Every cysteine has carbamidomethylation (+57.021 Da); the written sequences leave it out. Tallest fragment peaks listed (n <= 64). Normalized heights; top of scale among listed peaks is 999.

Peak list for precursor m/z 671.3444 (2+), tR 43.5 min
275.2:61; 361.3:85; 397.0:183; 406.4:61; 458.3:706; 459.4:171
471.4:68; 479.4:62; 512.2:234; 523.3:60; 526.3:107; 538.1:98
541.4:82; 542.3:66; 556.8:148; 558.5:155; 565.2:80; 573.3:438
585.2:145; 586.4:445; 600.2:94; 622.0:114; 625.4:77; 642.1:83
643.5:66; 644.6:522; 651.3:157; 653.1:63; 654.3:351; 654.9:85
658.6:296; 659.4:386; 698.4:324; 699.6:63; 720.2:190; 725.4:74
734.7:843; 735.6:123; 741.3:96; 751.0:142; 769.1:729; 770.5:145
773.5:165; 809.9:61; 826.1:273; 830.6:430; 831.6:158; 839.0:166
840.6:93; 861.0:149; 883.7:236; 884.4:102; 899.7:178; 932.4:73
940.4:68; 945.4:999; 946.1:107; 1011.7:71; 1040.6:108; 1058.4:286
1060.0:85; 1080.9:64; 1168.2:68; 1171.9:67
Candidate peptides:
1. VAIIDGEADPWR [99%]
Modifications: none | Chemical formula: C60H92N16O19 | Error: +1.3 ppm | Intensity explained: 44% | Backbone bonds with an ion: 10 of 11 | Order taken from the database: W11-R12
Ions assigned:
| m/z | ion |
|---|---|
| 945.4 | y8+ |
| 458.3 | y3+ |
| 644.6 | y5+ |
| 586.4 | y10++ |
| 573.3 | y4+ |
| 830.6 | y7+ |
| 698.4 | b7+ |
| 1058.4 | y9+ |
| 512.2 | b5+ |
| 397.0 | b4+ |
| 459.4 | y3+ M+1 |
| 773.5 | y6+ |
| 831.6 | y7+ M+1 |
| 622.0 | y11++ |
| 884.4 | b9+ |
| 361.3 | y2+ |
| 541.4 | a6+ |
| 699.6 | b7+ M+1 |

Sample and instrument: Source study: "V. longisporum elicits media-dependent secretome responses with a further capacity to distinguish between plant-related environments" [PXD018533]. Sample from Verticillium longisporum. Sample details: strain: Vl43; material: culture supernatant (exoproteome); medium: simulated xylem medium; time: 4 days in test medium after 4 days pre-culture. The digesting enzyme was trypsin. Data were collected with CID fragmentation on LTQ Orbitrap Velos. Fragment tolerance: 0.5 m/z.